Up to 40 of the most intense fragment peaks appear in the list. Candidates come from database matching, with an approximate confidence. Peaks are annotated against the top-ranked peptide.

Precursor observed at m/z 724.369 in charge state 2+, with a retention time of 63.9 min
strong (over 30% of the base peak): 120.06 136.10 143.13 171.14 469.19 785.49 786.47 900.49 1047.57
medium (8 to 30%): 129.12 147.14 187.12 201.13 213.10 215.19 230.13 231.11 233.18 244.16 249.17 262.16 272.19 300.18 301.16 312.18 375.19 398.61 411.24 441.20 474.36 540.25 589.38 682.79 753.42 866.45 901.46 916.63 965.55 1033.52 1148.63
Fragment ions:
147.14  y1 +K
262.16  y2 +D
375.19  y3 +L
474.36  y4 +V
589.38  y5 +D
785.49  y7 +PV
900.49  y8 +D
1047.57  y9 +F
1148.63  y10 +T
171.14  b2 +GL
300.18  b3 +E
129.12  y1-H2O
244.16  y2-H2O
143.13  a2
272.19  a3
120.06  immonium F
786.47  y7 M+1
901.46  y8 M+1
Hits:
  GLETFDPVDVLDK: 99%
Modifications: none
Monoisotopic mass: 1446.7242 Da
Bonds covered: 10 of 12
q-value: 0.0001
Source protein: Malate dehydrogenase (A0A913WYX6)
Position in protein: 231-243
Measured neutral mass: 1446.723 Da

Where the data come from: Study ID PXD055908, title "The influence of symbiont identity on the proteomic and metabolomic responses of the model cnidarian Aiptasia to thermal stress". The sample derives from Exaiptasia diaphana. Enzyme: trypsin. Note that the data were acquired on Orbitrap Fusion Lumos with HCD fragmentation. Fragment masses are of low resolution, good to about 0.5 m/z.